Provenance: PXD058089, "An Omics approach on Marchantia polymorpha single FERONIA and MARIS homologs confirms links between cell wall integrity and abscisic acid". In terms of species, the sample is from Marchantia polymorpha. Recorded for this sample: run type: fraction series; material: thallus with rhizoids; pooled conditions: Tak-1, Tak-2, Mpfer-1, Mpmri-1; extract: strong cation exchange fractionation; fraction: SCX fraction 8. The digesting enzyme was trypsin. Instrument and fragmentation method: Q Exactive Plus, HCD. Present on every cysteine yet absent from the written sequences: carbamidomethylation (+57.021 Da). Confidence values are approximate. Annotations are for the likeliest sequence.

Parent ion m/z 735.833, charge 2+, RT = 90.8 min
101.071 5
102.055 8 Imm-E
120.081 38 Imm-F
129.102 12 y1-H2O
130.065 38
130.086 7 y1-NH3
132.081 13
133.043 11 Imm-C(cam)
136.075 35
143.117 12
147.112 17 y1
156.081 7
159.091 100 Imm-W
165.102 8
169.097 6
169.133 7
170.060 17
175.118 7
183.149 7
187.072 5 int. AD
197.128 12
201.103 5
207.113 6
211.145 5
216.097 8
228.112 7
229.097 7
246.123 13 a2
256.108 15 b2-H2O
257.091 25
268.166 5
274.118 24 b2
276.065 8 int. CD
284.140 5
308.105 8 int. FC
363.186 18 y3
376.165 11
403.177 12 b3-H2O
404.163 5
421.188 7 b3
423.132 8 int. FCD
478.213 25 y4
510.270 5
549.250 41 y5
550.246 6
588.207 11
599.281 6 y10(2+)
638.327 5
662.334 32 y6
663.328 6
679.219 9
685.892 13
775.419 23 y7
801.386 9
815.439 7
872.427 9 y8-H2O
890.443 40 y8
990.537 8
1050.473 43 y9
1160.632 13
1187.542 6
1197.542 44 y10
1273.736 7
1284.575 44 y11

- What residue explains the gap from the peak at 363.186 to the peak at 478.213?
  Subtraction gives 115.027, which matches the residue mass of aspartate (D) (115.027).

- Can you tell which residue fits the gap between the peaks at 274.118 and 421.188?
  A difference of 147.070 is observed; it matches phenylalanine (F), residue mass 147.068.

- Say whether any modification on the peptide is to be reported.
  No, nothing to report.

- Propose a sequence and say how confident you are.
  WSFCDLLADSEK 0.99

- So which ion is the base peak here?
  m/z 159.091 represents Imm-W, namely the immonium ion of tryptophan.

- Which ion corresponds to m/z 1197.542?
  You are looking at y10 at m/z 1197.542, which corresponds to the last 10 residues (FCDLLADSEK), charge 1+.

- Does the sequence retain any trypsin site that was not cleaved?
  There are none.